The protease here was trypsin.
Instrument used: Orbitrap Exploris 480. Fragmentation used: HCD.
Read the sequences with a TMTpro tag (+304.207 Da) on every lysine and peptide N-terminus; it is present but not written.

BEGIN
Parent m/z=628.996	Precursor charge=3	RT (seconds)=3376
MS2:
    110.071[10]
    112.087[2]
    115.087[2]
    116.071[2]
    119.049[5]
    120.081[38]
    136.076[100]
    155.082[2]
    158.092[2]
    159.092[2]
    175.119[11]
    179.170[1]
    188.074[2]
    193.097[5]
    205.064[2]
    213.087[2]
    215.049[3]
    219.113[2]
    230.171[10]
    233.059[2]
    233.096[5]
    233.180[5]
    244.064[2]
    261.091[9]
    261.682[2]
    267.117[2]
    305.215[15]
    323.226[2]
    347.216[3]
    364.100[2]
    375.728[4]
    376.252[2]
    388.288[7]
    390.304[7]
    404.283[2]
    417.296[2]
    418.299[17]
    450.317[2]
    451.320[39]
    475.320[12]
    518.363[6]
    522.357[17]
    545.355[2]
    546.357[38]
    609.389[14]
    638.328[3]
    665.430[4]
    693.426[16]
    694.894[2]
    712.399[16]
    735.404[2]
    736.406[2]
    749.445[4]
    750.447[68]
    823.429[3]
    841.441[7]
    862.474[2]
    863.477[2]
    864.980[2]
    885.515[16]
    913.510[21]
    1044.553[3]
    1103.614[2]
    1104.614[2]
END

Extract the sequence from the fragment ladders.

The precursor ion (m/z 628.996, charge 3+) has a neutral mass of 1883.966 Da.

With water plus a proton (19.018) as the starting point, the y ladder from the C-terminus reads:
y1 451.320: +432.302 = K(+304.21)
y2 522.357: +71.037 = A
y3 609.389: +87.032 = S
y4 712.399: +103.010 = C
y5 841.441: +129.042 = E
Between the last y ion and the whole peptide (MH+): 1043.53 = residues left unassigned

b ladder, starting at 1.007 for a proton, read from the N-terminus:
b1 418.299: +417.292 = L/I with the terminal +304.21
b2 475.320: +57.021 = G
b3 546.357: +71.037 = A
b4 693.426: +147.069 = F
b5 750.447: +57.021 = G
b6 913.510: +163.063 = Y
b7 1044.553: +131.043 = M

Matched peptide: IGAFGYMECSAK. Calculated mass: 1883.977 Da. These steps cannot tell L from I.

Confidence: 99%
Ion assignments:
imm(F) 120.081
imm(Y) 136.076
internal EC-CO 205.064
internal EC-H2O 215.049
internal AF 219.113
internal EC 233.059
internal ME-CO 233.096
internal ME 261.091
y2++ 261.682
tag ion 305.215
internal MEC 364.100
a1 390.304
b1 418.299
y1 451.320
b2 475.320
a3 518.363
y2 522.357
b3 546.357
y3 609.389
a4 665.430
b4 693.426
y4 712.399
b5 750.447
y5-H2O 823.429
y5 841.441
a6 885.515
b6 913.510
b7 1044.553